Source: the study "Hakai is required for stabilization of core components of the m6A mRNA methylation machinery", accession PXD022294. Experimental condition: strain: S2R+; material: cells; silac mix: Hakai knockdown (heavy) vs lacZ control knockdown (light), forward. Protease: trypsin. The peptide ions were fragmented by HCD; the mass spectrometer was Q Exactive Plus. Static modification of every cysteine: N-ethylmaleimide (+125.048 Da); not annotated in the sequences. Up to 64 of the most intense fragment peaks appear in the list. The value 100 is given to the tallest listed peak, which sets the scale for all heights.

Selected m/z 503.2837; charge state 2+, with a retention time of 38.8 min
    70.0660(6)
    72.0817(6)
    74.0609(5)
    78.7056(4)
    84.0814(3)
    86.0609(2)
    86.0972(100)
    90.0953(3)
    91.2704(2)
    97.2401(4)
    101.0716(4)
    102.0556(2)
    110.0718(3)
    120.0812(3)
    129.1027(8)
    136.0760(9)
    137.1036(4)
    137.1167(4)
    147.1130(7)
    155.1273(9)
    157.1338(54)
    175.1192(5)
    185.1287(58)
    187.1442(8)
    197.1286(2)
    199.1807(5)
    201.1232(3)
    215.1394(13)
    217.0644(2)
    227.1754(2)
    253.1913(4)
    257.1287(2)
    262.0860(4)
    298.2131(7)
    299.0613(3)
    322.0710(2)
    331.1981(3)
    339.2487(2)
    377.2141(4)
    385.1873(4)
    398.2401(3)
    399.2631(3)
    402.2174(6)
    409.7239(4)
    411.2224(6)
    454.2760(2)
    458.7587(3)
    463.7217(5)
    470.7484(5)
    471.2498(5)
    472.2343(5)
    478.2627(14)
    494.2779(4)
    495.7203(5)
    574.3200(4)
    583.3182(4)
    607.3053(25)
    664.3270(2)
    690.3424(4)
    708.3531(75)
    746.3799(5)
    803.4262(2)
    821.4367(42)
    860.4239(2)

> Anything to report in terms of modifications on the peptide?
None.

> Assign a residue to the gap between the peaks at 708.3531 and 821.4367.
The spacing comes out at 113.0836. That corresponds to leucine or isoleucine (L/I), residue mass 113.0841.

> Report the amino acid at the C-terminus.
Arginine [R].

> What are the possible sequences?
- ALITETTTR (confidence 0.99)

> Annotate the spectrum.
imm. L/I	86.0972
y6	708.3531
b2	185.1287
a2	157.1338
y7	821.4367
y5	607.3053
y4	478.2627
internal IT	215.1394
internal IT-CO	187.1442
b3	298.2131
y7-H2O 2+	402.2174
y7 2+	411.2224
imm. T	74.0609
y1	175.1192
internal LI-CO	199.1807
y3	377.2141
precursor-H2O 2+	494.2779
y6-H2O	690.3424
b4	399.2631
y8-H2O 2+	458.7587
imm. E	102.0556
y7-H2O	803.4262
internal IT-H2O	197.1286
internal LI	227.1754

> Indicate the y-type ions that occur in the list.
y1, y3, y4, y5, y6 and y7.

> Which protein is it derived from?
DREAM (Strica, Q7KHK9), residues 70 to 78.

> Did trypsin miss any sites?
No missed cleavages.

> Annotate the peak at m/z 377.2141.
m/z 377.2141 corresponds to y3, i.e. the last 3 residues (TTR), charge 1+.